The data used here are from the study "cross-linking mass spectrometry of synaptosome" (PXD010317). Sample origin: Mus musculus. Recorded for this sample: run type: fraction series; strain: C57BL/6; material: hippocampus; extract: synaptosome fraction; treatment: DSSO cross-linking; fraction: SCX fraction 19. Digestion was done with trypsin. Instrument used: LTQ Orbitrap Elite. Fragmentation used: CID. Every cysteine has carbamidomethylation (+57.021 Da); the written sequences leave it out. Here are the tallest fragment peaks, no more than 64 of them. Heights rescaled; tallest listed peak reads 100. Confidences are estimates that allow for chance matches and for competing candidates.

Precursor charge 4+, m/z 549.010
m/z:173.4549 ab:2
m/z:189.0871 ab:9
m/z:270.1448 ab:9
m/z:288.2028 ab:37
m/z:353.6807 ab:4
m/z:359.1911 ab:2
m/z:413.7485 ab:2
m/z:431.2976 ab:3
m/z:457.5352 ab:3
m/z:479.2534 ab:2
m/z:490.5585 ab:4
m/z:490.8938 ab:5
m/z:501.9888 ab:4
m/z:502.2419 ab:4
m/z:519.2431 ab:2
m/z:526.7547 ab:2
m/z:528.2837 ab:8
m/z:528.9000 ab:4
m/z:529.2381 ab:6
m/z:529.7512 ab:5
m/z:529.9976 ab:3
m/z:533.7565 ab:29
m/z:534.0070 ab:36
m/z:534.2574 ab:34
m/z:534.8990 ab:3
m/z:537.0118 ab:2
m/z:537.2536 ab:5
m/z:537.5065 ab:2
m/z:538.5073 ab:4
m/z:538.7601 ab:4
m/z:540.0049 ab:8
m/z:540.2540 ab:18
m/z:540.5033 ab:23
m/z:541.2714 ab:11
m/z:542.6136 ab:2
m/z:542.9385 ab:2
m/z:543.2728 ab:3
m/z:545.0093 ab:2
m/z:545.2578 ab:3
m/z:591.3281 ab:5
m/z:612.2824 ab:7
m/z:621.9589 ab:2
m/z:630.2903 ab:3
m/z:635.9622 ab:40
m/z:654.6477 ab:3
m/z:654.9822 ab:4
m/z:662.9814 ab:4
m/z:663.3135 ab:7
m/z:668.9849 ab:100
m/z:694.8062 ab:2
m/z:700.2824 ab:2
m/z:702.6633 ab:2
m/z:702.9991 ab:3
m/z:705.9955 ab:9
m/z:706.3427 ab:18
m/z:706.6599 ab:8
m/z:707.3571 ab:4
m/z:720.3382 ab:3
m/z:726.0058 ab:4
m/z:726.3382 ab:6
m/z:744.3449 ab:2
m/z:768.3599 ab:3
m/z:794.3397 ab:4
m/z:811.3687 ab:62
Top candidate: STVASCMHRQETVDCLK(carb)K, less likely, 30%; or STVASCMHRQETVDCLKK(carb), less likely, 5%
Localization is not certain.
Peaks accounted for, taking the likeliest candidate:
m/z:173.4549 ab:2 ion:none
m/z:189.0871 ab:9 ion:b2+
m/z:270.1448 ab:9 ion:b3-H2O+
m/z:288.2028 ab:37 ion:none
m/z:353.6807 ab:4 ion:y5++
m/z:359.1911 ab:2 ion:b4+
m/z:413.7485 ab:2 ion:none
m/z:431.2976 ab:3 ion:y3+
m/z:457.5352 ab:3 ion:none
m/z:479.2534 ab:2 ion:none
m/z:490.5585 ab:4 ion:none
m/z:490.8938 ab:5 ion:none
m/z:501.9888 ab:4 ion:y16++++
m/z:502.2419 ab:4 ion:y16++++ M+1
m/z:519.2431 ab:2 ion:none
m/z:526.7547 ab:2 ion:none
m/z:528.2837 ab:8 ion:none
m/z:528.9000 ab:4 ion:none
m/z:529.2381 ab:6 ion:none
m/z:529.7512 ab:5 ion:none
m/z:529.9976 ab:3 ion:none
m/z:533.7565 ab:29 ion:none
m/z:534.0070 ab:36 ion:none
m/z:534.2574 ab:34 ion:none
m/z:534.8990 ab:3 ion:b14+++
m/z:537.0118 ab:2 ion:none
m/z:537.2536 ab:5 ion:none
m/z:537.5065 ab:2 ion:none
m/z:538.5073 ab:4 ion:none
m/z:538.7601 ab:4 ion:none
m/z:540.0049 ab:8 ion:none
m/z:540.2540 ab:18 ion:none
m/z:540.5033 ab:23 ion:none
m/z:541.2714 ab:11 ion:none
m/z:542.6136 ab:2 ion:none
m/z:542.9385 ab:2 ion:none
m/z:543.2728 ab:3 ion:none
m/z:545.0093 ab:2 ion:none
m/z:545.2578 ab:3 ion:none
m/z:591.3281 ab:5 ion:y4+
m/z:612.2824 ab:7 ion:y14+++
m/z:621.9589 ab:2 ion:none
m/z:630.2903 ab:3 ion:none
m/z:635.9622 ab:40 ion:y15+++
m/z:654.6477 ab:3 ion:none
m/z:654.9822 ab:4 ion:none
m/z:662.9814 ab:4 ion:none
m/z:663.3135 ab:7 ion:none
m/z:668.9849 ab:100 ion:y16+++
m/z:694.8062 ab:2 ion:b12++
m/z:700.2824 ab:2 ion:none
m/z:702.6633 ab:2 ion:y17+++
m/z:702.9991 ab:3 ion:y17+++ M+1
m/z:705.9955 ab:9 ion:none
m/z:706.3427 ab:18 ion:none
m/z:706.6599 ab:8 ion:none
m/z:707.3571 ab:4 ion:none
m/z:720.3382 ab:3 ion:none
m/z:726.0058 ab:4 ion:none
m/z:726.3382 ab:6 ion:none
m/z:744.3449 ab:2 ion:b13++
m/z:768.3599 ab:3 ion:none
m/z:794.3397 ab:4 ion:none
m/z:811.3687 ab:62 ion:none